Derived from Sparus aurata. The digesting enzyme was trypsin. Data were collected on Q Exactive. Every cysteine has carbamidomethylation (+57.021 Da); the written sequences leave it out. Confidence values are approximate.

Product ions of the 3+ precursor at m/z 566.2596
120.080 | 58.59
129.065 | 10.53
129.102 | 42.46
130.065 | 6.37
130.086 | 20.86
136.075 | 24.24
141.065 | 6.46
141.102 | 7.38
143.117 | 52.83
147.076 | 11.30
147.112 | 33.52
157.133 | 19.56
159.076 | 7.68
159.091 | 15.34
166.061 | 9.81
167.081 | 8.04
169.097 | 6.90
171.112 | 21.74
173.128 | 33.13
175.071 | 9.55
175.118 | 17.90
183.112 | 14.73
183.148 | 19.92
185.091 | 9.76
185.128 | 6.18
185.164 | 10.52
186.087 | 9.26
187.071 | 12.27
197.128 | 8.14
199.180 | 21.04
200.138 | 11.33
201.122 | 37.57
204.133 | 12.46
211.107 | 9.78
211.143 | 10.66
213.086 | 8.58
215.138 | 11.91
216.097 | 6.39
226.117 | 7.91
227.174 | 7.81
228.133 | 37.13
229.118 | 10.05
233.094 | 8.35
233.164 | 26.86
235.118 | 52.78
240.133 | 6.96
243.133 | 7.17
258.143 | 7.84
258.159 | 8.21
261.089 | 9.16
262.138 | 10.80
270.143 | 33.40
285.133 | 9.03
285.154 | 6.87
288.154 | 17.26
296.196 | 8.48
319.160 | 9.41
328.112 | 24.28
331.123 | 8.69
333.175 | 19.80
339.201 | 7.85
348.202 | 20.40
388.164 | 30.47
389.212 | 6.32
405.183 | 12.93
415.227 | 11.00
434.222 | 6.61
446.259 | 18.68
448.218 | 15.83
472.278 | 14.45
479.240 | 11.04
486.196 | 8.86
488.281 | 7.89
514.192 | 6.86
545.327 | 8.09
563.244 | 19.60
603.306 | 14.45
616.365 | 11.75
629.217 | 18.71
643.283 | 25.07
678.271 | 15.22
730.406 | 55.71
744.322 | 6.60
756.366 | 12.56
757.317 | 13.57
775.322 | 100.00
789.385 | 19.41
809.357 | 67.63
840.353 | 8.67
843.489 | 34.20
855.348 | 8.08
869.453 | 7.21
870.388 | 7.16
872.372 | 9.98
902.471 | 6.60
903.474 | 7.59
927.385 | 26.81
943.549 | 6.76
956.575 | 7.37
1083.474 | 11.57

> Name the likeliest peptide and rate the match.
- PHLMSQDIPDDWDK (prob. 99%)

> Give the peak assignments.
129.102 = y1-18 | 130.086 = y1-17 | 147.112 = y1 | 159.091 = imm. W | 216.097 = y3-17^2+ | 235.118 = b2 | 262.138 = y2 | 328.112 = internal PDD | 331.123 = y5-17^2+ | 348.202 = b3 | 388.164 = y6^2+ | 405.183 = b7^2+ | 448.218 = y3 | 479.240 = b4 | 514.192 = internal PDDW | 563.244 = y4 | 629.217 = internal PDDWD | 678.271 = y5 | 757.317 = y6-18 | 775.322 = y6 | 809.357 = b7 | 870.388 = y7-18

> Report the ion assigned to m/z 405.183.
m/z 405.183 is assigned as b7^2+, that is, the first 7 residues (PHLMSQD), charge 2+.

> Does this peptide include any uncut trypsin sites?
No site was missed.